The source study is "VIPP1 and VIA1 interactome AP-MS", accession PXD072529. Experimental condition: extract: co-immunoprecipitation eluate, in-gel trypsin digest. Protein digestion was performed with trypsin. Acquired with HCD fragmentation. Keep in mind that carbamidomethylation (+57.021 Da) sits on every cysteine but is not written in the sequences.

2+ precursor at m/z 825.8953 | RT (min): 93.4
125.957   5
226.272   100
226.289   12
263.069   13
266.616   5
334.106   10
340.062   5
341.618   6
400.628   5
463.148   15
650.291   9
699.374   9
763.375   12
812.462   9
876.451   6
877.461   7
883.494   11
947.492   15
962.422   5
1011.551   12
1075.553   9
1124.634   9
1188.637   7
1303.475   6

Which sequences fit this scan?
M(ox)DAELQALLEGAM(ox)AR
Estimated confidence: secure
Competing matches: nothing close

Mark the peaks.
650.291 (y(6)) | 763.375 (y(7)) | 876.451 (y(8)) | 947.492 (y(9)) | 1075.553 (y(10)) | 1188.637 (y(11)) | 263.069 (b(2)) | 334.106 (b(3)) | 463.148 (b(4)) | 699.374 (y(7)-64) | 812.462 (y(8)-64) | 883.494 (y(9)-64) | 1011.551 (y(10)-64) | 1124.634 (y(11)-64) | 877.461 (y(8) iso1)

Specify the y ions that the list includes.
y6, y7, y8, y9, y10 and y11.

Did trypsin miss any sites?
Zero.